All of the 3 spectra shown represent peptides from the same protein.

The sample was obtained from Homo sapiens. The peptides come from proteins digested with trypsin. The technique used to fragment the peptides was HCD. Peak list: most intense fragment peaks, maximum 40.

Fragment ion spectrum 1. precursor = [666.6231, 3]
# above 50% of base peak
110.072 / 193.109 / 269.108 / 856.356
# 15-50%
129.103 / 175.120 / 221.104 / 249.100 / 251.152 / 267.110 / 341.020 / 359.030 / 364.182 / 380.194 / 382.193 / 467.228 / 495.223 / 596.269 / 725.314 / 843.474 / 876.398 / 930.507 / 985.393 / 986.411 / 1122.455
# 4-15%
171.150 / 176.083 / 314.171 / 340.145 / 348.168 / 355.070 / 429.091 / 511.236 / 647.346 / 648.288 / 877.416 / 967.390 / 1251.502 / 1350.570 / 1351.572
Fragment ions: 175.120 [y1], 467.228 [y3], 596.269 [y4], 725.314 [y5], 856.356 [y6], 985.393 [y7], 1122.455 [y8], 1251.502 [y9], 1350.570 [y10], 269.108 [b2], 382.193 [b3], 648.288 [b5], 876.398 [b7], 967.390 [y7-H2O], 364.182 [b3-H2O], 249.100 [int(HE-H2O)], 251.152 [int(IH)], 267.110 [int(HE)], 380.194 [int(IHE)], 495.223 [int(HEVE)], 511.236 [int(MIHE)], 110.072 [imm. H], 1351.572 [y10 M+1]
Likeliest peptide: HMIHEVEHEMEEYER
Match probability: 0.99

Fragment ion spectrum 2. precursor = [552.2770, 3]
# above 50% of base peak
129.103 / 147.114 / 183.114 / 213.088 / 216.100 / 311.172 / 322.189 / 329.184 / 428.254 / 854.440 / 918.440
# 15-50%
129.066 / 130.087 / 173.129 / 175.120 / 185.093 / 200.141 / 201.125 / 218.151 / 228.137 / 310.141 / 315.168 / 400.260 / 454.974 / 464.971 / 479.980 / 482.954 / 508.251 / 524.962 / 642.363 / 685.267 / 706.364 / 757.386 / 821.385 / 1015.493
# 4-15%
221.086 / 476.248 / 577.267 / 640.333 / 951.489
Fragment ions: 147.114 [y1], 218.151 [y2], 706.364 [y6], 821.385 [y7], 918.440 [y8], 1015.493 [y9], 508.251 [y9^2], 201.125 [b2], 329.184 [b3], 428.254 [b4], 640.333 [b6], 129.103 [y1-H2O], 130.087 [y1-NH3], 200.141 [y2-H2O], 642.363 [y6-CH4SO], 757.386 [y7-CH4SO], 854.440 [y8-CH4SO], 951.489 [y9-CH4SO], 476.248 [y9-CH4SO^2], 183.114 [b2-H2O], 311.172 [b3-H2O], 173.129 [a2], 400.260 [a4], 185.093 [int(PD-CO)], 213.088 [int(PD)], 216.100 [int(SQ)], 228.137 [int(QV)], 310.141 [int(PDP)], 315.168 [int(SQV)], 685.267 [int(PPDNM(+15.99)N)]
Likeliest peptide: LSQVPDPPDNM(+15.99)NLAK
Match probability: 0.99

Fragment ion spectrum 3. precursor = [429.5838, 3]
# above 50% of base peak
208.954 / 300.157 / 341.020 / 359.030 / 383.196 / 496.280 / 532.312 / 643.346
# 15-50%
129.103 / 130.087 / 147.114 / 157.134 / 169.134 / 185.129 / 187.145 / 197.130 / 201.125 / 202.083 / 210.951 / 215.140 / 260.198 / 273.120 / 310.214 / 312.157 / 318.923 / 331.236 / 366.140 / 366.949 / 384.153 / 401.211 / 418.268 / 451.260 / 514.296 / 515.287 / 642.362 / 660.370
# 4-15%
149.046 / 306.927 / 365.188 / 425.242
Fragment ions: 147.114 [y1], 260.198 [y2], 331.236 [y3], 418.268 [y4], 532.312 [y5], 660.370 [y6], 185.129 [b2], 300.157 [b3], 129.103 [y1-H2O], 130.087 [y1-NH3], 201.125 [y4-NH3^2], 515.287 [y5-NH3], 642.362 [y6-H2O], 643.346 [y6-NH3], 496.280 [b5-H2O], 157.134 [a2], 187.145 [int(LT-CO)], 197.130 [int(LT-H2O)], 202.083 [int(NS)], 215.140 [int(LT)], 273.120 [int(NSA)]
Likeliest peptide: IADLTLQNSAIK
Match probability: 0.99

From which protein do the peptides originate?
Spindle and centriole-associated protein 1 (SPICE1, Q8N0Z3).

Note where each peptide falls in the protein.
HMIHEVEHEMEEYER (336-350), LSQVPDPPDNMNLAK (509-523), IADLTLQNSAIK (672-683).

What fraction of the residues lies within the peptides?
The peptides cover 42 of the 855 residues, i.e. 5%.